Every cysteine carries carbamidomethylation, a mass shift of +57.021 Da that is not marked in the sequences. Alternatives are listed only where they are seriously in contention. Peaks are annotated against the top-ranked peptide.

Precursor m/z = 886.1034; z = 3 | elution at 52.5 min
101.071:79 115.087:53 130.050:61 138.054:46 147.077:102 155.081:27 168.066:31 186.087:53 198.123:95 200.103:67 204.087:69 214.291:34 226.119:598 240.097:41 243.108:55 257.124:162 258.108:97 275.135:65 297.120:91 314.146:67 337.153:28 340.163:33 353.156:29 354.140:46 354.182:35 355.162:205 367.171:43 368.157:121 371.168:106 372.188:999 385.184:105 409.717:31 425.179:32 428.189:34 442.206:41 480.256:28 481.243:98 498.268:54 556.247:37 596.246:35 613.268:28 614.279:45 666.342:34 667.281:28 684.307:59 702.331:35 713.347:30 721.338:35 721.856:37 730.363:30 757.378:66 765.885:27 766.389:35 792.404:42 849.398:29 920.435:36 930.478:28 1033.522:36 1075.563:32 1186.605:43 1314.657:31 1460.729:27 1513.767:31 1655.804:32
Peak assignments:
101.071: a_1+
130.050: y_1-NH3+
147.077: y_1+
186.087: int AN
198.123: int QP-CO
200.103: b_2+
226.119: int QP
243.108: int GGQ
257.124: y_2-H2O+
258.108: y_2-NH3+
275.135: y_2+
297.120: b_3-NH3+
314.146: b_3+
340.163: int GGQP
355.162: y_3-NH3+
367.171: b_4-H2O+
368.157: b_4-NH3+
371.168: int GGQQ
372.188: y_3+
385.184: b_4+
480.256: b_5-H2O+
481.243: b_5-NH3+
498.268: b_5+
666.342: b_12++
721.856: b_13-NH3++
757.378: b_14-NH3++
765.885: b_14++
766.389: b_14++ iso1
792.404: b_15-H2O++
930.478: b_9-NH3+
1075.563: b_10+
1186.605: b_11-NH3+
1314.657: b_12-NH3+
1513.767: b_14-NH3+
1655.804: b_16-NH3+
Likeliest peptide: QANAILAQHQQQQAAAGGQQGGQPQQ
P(correct): 90%
Mods: none; Calculated monoisotopic mass: 2655.2862 Da; Precursor error: +0.8 ppm; Order not shown by the fragments: Q1-A2, L6-Q10, Q13-A14, A15-Q23

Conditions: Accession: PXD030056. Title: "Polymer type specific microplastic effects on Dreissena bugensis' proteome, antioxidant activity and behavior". The sample was sourced from Dreissena rostriformis bugensis. Recorded for this sample: material: digestive gland. The enzyme used for digestion was trypsin. Instrument used: Q Exactive HF-X.